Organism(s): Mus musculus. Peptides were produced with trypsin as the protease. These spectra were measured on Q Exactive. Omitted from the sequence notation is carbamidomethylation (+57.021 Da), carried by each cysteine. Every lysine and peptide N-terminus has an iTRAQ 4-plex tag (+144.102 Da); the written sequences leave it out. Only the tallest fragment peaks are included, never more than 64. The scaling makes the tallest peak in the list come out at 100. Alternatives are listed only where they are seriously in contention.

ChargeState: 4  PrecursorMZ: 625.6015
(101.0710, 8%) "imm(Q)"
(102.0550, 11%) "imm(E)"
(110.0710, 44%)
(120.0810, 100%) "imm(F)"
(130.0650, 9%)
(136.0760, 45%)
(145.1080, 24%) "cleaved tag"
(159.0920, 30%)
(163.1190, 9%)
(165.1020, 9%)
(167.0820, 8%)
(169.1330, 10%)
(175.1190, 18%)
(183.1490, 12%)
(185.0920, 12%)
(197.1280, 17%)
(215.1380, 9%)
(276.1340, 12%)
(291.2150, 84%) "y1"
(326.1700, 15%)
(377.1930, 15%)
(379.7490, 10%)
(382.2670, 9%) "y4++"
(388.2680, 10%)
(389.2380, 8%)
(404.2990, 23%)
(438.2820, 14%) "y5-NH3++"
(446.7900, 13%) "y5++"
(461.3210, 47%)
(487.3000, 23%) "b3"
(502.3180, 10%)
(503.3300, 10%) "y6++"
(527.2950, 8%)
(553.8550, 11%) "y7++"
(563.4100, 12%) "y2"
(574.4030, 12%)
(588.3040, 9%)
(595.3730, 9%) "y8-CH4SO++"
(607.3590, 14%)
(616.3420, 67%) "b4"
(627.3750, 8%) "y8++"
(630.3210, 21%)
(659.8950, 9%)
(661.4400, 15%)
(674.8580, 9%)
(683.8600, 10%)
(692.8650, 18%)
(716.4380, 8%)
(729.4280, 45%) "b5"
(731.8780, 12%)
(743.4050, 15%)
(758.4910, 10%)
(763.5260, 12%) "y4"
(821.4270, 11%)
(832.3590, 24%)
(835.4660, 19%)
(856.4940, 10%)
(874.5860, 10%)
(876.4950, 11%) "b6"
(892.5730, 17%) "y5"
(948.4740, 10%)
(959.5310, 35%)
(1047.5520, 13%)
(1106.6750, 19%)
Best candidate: TLQEIFQIEM[Oxidation]TIESIKK
Match probability: 90%
Also possible: nothing close
Modified residues: oxidation on M10 | Calculated mass: 2498.4031 Da | Share of listed intensity explained: 41% | Bonds covered: 11 of 16 | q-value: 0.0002 | Species: Mus musculus | Precursor neutral mass: 2498.377 Da | Order not fixed by the main ion series: T1-Q3, Q7-E9, S14-I15